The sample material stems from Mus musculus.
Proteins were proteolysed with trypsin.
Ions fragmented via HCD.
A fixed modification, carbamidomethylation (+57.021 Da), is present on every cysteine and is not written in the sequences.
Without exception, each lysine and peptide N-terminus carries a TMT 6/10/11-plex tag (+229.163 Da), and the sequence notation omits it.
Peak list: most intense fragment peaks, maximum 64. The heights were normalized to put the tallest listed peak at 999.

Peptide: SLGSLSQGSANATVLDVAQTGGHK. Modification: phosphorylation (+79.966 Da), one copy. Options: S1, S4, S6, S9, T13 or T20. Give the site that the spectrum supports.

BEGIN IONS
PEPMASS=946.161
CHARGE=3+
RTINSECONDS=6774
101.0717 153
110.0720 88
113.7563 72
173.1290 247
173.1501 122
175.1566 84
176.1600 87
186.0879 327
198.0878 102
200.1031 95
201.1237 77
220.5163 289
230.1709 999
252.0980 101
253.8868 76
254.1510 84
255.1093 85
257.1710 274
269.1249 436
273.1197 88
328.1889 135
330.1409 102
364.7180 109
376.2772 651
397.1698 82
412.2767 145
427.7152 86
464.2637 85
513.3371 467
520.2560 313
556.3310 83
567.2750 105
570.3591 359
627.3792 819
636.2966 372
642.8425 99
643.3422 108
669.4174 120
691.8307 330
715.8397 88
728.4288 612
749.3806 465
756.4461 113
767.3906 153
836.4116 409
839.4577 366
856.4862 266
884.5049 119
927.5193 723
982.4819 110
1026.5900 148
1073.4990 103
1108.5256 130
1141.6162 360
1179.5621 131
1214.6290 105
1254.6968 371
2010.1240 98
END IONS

The modified residue is S1: S[Phospho]LGSLSQGSANATVLDVAQTGGHK. Looking at b1 at 397.1698 and b3 at 567.2750, the match is with S1, not with S4. The observation of b1 at 397.1698, b3 at 567.2750 and b5 at 767.3906 is consistent with S1 and inconsistent with S6. Evidence: b3 at 567.2750, b5 at 767.3906 and b7 at 982.4819. Fits S1. Does not fit S9.

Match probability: 99%
Fragment ions: 101.0717 Imm-Q, 110.0720 Imm-H, 173.1290 int SL-CO, 186.0879 int QG, 200.1031 int AQ, 201.1237 int SL, 230.1709 tag ion, 255.1093 int SQG-H2O, 257.1710 y2^2+, 273.1197 int SQG, 328.1889 int VLD, 330.1409 int GSAN, 364.7180 y5^2+, 376.2772 y1, 397.1698 b1, 412.2767 b2-H3PO4, 464.2637 y7^2+, 513.3371 y2, 556.3310 b4-H3PO4, 567.2750 b3, 570.3591 y3, 627.3792 y4, 636.2966 b4-H2O, 669.4174 b5-H3PO4, 728.4288 y5, 749.3806 b5-H2O, 756.4461 b6-H3PO4, 767.3906 b5, 836.4116 b6-H2O, 839.4577 y6-NH3, 856.4862 y6, 884.5049 b7-H3PO4, 927.5193 y7, 982.4819 b7, 1026.5900 y8, 1108.5256 b9-H2O, 1141.6162 y9, 1179.5621 b10-H2O, 1254.6968 y10